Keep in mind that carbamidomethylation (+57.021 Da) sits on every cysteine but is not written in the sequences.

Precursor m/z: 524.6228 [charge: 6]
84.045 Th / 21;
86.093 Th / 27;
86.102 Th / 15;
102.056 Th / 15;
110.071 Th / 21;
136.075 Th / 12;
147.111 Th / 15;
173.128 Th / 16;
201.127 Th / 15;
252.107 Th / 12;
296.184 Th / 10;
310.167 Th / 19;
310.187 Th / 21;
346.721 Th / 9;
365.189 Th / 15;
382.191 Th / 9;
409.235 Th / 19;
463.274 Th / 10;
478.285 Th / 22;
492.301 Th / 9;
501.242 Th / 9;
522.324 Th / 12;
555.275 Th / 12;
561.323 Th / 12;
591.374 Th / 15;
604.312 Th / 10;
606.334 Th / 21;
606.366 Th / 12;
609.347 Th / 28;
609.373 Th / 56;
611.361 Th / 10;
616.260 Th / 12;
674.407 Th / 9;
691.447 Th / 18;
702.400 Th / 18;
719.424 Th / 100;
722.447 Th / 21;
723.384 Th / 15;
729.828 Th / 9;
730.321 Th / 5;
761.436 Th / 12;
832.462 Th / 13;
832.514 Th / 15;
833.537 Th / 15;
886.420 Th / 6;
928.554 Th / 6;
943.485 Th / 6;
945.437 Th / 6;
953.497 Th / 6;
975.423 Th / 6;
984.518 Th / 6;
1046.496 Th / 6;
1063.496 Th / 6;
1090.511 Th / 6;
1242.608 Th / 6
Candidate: AGLLHNILPSQSTDLHHSVGTELLSLVYK (prob. 0.90)
PTMs: none
Formula: C141H228N38O43
Monoisotopic mass: 3141.6822 Da
Mass error: +3.5 ppm
Explained intensity: 37%
Bond coverage: 8 of 28
Protein's organism: Homo sapiens
Neutral mass: 3141.693 Da
Order not fixed by the main ion series: A1-H5, P9-S18, V19-L23, L24-S25, L26-Y28
Annotated peaks:
mz,ion
84.045,imm(E-H2O)
102.056,imm(E)
110.071,imm(H)
136.075,imm(Y)
147.111,y(1)
296.184,y(5)-H2O++
492.301,b(5)
522.324,y(4)
606.334,b(6)
611.361,y(11)++
616.260,int. PSQSTD
702.400,b(7)-NH3
719.424,b(7)
722.447,y(6)
832.514,b(8)

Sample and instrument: This sample is of Homo sapiens origin. Sample details: material: induced pluripotent stem cells; strain: 32R1-P32. The peptides come from proteins digested with trypsin. The mass spectrometer used for acquisition was TripleTOF 5600.